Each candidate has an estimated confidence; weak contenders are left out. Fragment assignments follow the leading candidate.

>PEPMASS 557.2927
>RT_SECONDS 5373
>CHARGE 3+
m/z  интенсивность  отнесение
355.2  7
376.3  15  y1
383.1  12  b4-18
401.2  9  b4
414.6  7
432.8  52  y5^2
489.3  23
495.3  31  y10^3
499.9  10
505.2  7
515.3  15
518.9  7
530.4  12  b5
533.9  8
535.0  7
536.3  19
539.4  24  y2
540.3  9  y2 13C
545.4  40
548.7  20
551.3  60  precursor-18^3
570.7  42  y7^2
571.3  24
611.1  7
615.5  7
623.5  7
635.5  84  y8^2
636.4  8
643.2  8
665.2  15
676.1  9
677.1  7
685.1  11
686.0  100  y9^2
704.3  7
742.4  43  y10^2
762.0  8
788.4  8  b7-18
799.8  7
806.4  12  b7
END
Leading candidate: ADLTEYLSTHYK[TMT6plex] (very strong)
Molecular formula: C73[13C]4H117N16[15N]O24
Calculated monoisotopic mass: 1668.8562 Da
Precursor mass error: +0.0 ppm
Bond coverage: 7 of 11
Organism: Homo sapiens
Measured neutral mass: 1668.856 Da
Stretches of unproven order: A1-D2, Y6-L7, S8-H10

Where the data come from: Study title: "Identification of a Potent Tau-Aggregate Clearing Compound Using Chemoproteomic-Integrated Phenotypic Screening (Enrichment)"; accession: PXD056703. The sample was obtained from Homo sapiens. The sample: strain: SH-SY5Y; material: cell lysate; extract: streptavidin enrichment of probe-labelled proteins. The digest was prepared with trypsin. MS instrument: Orbitrap Fusion Lumos | fragmentation: CID. Low-resolution MS/MS; allow 0.5 m/z on fragment masses.